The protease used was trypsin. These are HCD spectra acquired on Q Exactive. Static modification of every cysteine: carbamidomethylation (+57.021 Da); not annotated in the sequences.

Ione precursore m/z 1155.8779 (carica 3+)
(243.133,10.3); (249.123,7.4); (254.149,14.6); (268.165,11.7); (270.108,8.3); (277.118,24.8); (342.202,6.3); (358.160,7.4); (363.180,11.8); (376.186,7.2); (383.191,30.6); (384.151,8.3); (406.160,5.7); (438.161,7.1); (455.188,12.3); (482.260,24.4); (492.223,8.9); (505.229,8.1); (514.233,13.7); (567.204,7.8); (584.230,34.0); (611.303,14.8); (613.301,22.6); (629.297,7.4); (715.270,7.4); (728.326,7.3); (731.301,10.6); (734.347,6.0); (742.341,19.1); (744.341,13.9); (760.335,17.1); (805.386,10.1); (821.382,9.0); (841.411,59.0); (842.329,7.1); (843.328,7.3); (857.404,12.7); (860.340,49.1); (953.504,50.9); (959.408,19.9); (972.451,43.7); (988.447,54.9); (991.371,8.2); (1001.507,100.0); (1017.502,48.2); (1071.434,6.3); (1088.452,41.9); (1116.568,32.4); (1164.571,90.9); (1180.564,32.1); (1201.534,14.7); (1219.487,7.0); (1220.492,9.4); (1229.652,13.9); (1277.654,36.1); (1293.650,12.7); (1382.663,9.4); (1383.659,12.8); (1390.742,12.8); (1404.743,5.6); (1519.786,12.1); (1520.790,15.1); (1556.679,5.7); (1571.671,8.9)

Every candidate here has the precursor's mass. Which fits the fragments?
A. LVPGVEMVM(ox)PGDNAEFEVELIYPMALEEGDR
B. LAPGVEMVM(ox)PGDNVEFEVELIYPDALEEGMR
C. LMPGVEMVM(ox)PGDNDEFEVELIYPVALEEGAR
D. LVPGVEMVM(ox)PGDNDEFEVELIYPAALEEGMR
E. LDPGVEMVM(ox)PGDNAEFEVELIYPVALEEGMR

LDPGVEMVM(ox)PGDNAEFEVELIYPVALEEGMR, choice E. Compare the matched b and y ions: 0 for A, 4 for B, 0 for C, 4 for D and 16 for E.

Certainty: 95%
Labelled peaks:
- 1001.51: y9
- 1164.57: y10
- 841.41: b8
- 988.45: b9
- 1277.65: y11
- 584.23: internal PGDNAE
- 383.19: b4
- 482.26: b5
- 613.30: internal PGVEMV
- 742.34: b7
- 1520.79: y13 13C
- 611.30: b6
- 254.15: internal PGV
- 514.23: internal PGVEM
- 1390.74: y12
- 455.19: internal PGDNA
- 1519.79: y13
- 363.18: y3
- 268.17: internal PVA
- 805.39: y7
- 1571.67: b15
- 492.22: y4
- 384.15: internal PGDN
- 270.11: internal DPG
- 505.23: internal EFEV
- 358.16: internal EVE
- 376.19: internal FEV
- 342.20: internal VEL
- 734.35: y6
- 406.16: internal EFE